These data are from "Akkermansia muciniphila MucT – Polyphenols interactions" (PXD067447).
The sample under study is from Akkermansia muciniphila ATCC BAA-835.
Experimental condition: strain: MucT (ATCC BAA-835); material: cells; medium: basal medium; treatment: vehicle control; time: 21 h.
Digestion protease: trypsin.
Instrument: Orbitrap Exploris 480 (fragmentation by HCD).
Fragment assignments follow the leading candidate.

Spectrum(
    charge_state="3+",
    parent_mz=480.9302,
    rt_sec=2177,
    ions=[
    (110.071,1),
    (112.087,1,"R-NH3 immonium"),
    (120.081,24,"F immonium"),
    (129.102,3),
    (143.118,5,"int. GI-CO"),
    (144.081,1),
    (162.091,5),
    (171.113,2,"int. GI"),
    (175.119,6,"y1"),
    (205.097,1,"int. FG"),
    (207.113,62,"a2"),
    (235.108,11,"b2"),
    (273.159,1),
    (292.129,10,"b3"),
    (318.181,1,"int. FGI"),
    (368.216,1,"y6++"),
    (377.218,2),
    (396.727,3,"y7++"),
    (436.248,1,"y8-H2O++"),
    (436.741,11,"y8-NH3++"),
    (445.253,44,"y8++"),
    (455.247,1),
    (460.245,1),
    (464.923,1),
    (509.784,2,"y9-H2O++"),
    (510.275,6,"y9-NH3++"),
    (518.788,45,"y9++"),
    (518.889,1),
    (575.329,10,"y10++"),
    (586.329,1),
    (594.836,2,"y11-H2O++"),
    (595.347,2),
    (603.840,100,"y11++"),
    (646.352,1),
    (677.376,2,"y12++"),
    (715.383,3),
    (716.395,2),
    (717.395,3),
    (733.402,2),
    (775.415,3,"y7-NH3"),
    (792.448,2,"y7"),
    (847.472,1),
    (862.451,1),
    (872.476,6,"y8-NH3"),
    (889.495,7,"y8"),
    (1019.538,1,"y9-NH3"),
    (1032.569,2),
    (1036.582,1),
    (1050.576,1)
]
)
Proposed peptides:
1. SFGIFPGSGLFRR	firm
Formula: C68H101N19O16 | Theoretical neutral mass: 1439.7674 Da | Share of listed intensity explained: 91% | Bonds covered: 8 of 12 | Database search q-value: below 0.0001 | Protein: RNA helicase (Amuc_0808, B2UQA6) | Order not fixed by the main ion series: S8-R12